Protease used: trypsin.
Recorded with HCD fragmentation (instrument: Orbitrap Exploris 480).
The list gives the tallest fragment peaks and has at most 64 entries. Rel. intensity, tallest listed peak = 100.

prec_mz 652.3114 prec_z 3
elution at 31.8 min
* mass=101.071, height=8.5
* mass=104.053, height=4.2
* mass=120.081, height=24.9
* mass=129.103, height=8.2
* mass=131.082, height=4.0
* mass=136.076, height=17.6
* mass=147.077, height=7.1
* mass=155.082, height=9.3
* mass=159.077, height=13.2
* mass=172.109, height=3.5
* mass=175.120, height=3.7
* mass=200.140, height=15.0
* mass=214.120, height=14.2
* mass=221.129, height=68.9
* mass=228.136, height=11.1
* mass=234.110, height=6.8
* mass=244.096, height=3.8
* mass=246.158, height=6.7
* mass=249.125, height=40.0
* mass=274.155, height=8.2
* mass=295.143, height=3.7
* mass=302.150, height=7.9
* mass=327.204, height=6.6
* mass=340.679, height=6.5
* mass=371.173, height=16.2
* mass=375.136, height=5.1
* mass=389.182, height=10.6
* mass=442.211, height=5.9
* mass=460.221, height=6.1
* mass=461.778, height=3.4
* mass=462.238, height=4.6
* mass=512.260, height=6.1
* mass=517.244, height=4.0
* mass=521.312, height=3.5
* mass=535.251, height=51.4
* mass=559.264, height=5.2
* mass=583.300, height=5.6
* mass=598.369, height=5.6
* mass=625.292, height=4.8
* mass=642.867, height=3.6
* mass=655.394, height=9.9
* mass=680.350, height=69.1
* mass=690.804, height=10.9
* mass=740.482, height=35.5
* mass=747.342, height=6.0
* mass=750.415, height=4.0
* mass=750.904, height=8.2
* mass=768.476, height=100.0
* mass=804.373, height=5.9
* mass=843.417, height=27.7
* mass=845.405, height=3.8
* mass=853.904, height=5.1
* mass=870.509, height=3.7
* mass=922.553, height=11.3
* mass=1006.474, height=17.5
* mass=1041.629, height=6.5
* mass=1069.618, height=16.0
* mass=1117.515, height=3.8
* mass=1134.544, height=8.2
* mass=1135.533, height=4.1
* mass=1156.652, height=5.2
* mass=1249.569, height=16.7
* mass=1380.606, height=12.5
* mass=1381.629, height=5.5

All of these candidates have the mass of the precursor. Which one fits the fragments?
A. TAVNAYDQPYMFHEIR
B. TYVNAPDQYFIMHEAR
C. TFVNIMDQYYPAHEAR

Best fit: C

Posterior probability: 99%
Matched peaks:
- y1, 175.120
- y2, 246.158
- y4, 512.260
- y5, 583.300
- y6, 680.350
- y6++, 340.679
- y7, 843.417
- y8, 1006.474
- y9, 1134.544
- y10, 1249.569
- y10++, 625.292
- y11, 1380.606
- y11++, 690.804
- y12++, 747.342
- y13++, 804.373
- y14++, 853.904
- b2, 249.125
- b4, 462.238
- y9-NH3, 1117.515
- y9-NH3++, 559.264
- a2, 221.129
- int. NI-CO, 200.140
- int. VN, 214.120
- int. NI, 228.136
- int. DQ, 244.096
- int. VNI, 327.204
- int. MDQ, 375.136
- immonium Q, 101.071
- immonium M, 104.053
- immonium F, 120.081
- immonium Y, 136.076